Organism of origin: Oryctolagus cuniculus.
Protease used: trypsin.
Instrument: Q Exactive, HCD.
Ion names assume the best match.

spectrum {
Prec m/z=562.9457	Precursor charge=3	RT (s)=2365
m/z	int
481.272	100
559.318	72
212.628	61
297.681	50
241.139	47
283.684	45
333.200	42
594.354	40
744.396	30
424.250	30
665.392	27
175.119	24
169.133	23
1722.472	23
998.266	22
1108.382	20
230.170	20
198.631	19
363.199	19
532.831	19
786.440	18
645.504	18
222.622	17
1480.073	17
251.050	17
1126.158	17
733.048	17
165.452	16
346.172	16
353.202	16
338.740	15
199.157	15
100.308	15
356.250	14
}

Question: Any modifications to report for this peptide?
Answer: Yes, report a TMT 6/10/11-plex tag on the N-terminus and methylthio (MMTS) blocking on C6.

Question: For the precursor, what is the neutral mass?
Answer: Computed: 1685.815 Da. Method: (m/z − 1.00728) × 3.

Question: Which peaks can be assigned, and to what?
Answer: y1 at 175.119; y3 at 363.199; y5 at 559.318; y7 at 744.396; b2 at 424.250; b2²⁺ at 212.628; b3 at 481.272; b3²⁺ at 241.139; b4 at 594.354; b4²⁺ at 297.681; b5 at 665.392; b5²⁺ at 333.200; y3-NH3 at 346.172; cleaved tag at 230.170

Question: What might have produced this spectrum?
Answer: [TMT6plex]-GHGLAC[Methylthio]EGQPVTSR
Estimated confidence: 0.99

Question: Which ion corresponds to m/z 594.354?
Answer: The peak at m/z 594.354 comes from b4, that is, the first 4 residues (GHGL), charge 1+.

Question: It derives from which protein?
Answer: FGGY carbohydrate kinase domain-containing protein (HOOK1, A0A5F9CG43), residues 375 to 388.